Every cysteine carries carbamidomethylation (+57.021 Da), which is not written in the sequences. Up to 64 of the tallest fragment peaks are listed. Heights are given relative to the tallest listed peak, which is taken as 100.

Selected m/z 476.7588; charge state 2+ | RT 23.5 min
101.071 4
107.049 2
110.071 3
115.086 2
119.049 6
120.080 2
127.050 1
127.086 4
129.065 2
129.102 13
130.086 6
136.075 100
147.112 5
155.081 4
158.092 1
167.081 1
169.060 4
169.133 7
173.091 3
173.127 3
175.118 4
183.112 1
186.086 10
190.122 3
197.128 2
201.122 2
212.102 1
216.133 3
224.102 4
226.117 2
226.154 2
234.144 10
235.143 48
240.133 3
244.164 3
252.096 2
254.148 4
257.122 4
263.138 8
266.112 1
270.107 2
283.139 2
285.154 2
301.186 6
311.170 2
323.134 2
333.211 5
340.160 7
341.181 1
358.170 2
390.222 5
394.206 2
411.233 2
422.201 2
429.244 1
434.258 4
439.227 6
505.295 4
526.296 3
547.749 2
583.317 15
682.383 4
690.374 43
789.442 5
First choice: YVGQATVSK (99%)
Formula: C42H69N11O14; Calculated monoisotopic mass: 951.5025 Da; Matched intensity: 69%; Backbone bonds with an ion: 7 of 8; Organism: Brugia malayi; Precursor neutral mass: 951.503 Da; Stretches of unproven order: G3-Q4
Matched peaks: y1 147.112, y2 234.144, y3 333.211, y4 434.258, y5 505.295, y7 690.374, y8 789.442, b2 263.138, y1-18 129.102, y1-17 130.086, y2-18 216.133, a2 235.143, int. AT-18 155.081, int. GQ-28 158.092, int. AT 173.091, int. TV-28 173.127, int. TV-18 183.112, int. GQ 186.086, int. TV 201.122, int. GQA 257.122, int. VGQ 285.154, int. GQAT 358.170, Q immonium 101.071, Y immonium 136.075

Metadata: The origin of the sample is Brugia malayi. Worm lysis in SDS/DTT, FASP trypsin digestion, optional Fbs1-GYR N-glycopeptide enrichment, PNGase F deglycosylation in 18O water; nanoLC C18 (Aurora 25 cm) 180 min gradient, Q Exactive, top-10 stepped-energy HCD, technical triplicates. Sample conditions: material: microfilariae; time: microfilariae; treatment: PNGase F deglycosylation in 18O water; extract: total tryptic peptides (no enrichment). Enzyme: trypsin. Peptides were fragmented with HCD and the spectra were recorded on Q Exactive.